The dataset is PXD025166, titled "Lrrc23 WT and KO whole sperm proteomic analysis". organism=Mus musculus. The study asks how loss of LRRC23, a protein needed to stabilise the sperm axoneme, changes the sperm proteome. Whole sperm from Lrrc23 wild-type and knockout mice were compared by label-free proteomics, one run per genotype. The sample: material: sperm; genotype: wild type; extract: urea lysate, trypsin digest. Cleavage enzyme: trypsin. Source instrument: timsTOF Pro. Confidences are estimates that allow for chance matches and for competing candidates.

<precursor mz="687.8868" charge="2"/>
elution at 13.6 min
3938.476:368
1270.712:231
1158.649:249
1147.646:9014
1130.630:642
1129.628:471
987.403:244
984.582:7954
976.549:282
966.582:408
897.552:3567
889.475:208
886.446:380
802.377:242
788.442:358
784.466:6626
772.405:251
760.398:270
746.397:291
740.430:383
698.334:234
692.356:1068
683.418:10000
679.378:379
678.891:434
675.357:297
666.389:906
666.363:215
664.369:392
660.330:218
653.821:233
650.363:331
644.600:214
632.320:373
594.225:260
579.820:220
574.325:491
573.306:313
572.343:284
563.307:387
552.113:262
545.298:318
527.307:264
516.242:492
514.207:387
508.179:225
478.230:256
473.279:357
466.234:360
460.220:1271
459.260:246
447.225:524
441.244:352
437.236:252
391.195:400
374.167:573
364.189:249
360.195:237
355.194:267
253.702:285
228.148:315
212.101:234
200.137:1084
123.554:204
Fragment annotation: {"200.137": "a2", "360.195": "y3", "364.189": "IYS internal", "374.167": "b3-NH3", "391.195": "b3", "460.220": "b4-H2O", "473.279": "y4", "478.230": "b4", "573.306": "b5-H2O", "574.325": "y10^2+", "664.369": "a6", "666.389": "y6-NH3", "678.891": "prec-H2O^2+", "679.378": "prec-NH3^2+", "683.418": "y6", "692.356": "b6", "784.466": "y7", "897.552": "y8", "966.582": "y9-H2O", "984.582": "y9", "1129.628": "y10-H2O", "1130.630": "y10-NH3", "1147.646": "y10"}
Likeliest peptide: NIYSLTPLLGQR (0.99)
Modifications: none
Theoretical neutral mass: 1373.7667 Da
Error: -5.6 ppm
Explained intensity: 80%
Bond coverage: 7 of 11
Protein: Epoxide hydrolase 1 (Ephx1, Q9D379)
Position in protein: 256-267
Taxon: Mus musculus
Order taken from the database: N1-I2, P7-L8, G10-R12